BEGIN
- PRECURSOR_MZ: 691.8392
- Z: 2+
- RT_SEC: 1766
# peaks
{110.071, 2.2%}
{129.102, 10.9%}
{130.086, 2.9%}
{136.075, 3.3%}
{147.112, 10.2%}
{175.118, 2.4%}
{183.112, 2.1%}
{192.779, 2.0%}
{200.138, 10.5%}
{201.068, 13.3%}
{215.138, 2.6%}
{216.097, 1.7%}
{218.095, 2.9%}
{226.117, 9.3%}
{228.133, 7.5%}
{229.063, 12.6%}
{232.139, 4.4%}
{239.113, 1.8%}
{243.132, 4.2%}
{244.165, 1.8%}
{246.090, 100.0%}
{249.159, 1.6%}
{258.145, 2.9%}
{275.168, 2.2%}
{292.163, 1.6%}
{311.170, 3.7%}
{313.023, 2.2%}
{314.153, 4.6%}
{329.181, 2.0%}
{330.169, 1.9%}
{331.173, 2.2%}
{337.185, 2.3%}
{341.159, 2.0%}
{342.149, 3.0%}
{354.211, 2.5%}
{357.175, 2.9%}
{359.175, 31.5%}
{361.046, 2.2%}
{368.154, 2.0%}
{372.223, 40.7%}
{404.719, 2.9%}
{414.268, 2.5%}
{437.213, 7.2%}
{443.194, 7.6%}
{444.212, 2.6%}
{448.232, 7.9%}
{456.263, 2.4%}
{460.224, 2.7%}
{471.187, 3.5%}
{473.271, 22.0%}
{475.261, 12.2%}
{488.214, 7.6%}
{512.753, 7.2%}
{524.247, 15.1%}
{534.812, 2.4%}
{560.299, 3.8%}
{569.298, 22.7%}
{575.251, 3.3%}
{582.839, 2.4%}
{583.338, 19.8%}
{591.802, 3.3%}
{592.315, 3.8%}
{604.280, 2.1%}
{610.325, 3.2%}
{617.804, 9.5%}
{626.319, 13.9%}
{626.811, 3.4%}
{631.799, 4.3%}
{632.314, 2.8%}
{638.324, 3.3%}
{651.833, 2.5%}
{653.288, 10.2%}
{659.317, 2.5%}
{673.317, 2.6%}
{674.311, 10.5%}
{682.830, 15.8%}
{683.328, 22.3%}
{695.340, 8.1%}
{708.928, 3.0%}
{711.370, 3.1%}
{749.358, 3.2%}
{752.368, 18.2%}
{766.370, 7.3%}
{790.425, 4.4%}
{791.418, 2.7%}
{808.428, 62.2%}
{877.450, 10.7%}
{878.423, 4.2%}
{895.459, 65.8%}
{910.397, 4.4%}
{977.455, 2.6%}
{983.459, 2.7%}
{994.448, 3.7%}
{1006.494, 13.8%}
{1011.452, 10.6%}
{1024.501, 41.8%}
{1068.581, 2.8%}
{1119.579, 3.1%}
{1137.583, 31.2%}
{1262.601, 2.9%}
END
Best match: MNLESPTHTPQK
Conf.: 99%
PTMs: none; Elemental formula: C58H95N17O20S; Monoisotopic mass: 1381.6660 Da; Cleavages seen: 11 of 11; Organism: Homo sapiens; Observed mass: 1381.664 Da; Order taken from the database: none
Matched peaks:
y1 +K: 147.112
y2 +Q: 275.168
y3 +P: 372.223
y4 +T: 473.271
y5 +H: 610.325
y6 +T: 711.370
y7 +P: 808.428
y7^2: 404.719
y8 +S: 895.459
y8^2: 448.232
y9 +E: 1024.501
y9^2: 512.753
y10 +L: 1137.583
y10^2: 569.298
y11^2 +N: 626.319
b2 +MN: 246.090
b3 +L: 359.175
b4 +E: 488.214
b5 +S: 575.251
b8 +PTH: 910.397
b9 +T: 1011.452
y1-H2O: 129.102
y1-NH3: 130.086
y2-NH3: 258.145
y3-H2O: 354.211
y5-H2O: 592.315
y7-H2O: 790.425
y8-H2O: 877.450
y8-NH3: 878.423
y9-H2O: 1006.494
y10-H2O: 1119.579
y10-H2O^2: 560.299
y11-NH3^2: 617.804
b2-NH3: 229.063
b3-H2O: 341.159
b3-NH3: 342.149
b4-NH3: 471.187
a2: 218.095
a9: 983.459
prec-H2O^2: 682.830
prec-NH3^2: 683.328
int. NL-CO: 200.138
int. LE-CO: 215.138
int. PQ: 226.117
int. NL: 228.133
int. TH: 239.113
int. LE: 243.132
int. NLE: 357.175
int. PTHT: 437.213
immonium H: 110.071

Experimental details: This sample is of Homo sapiens origin. Fragmented by HCD.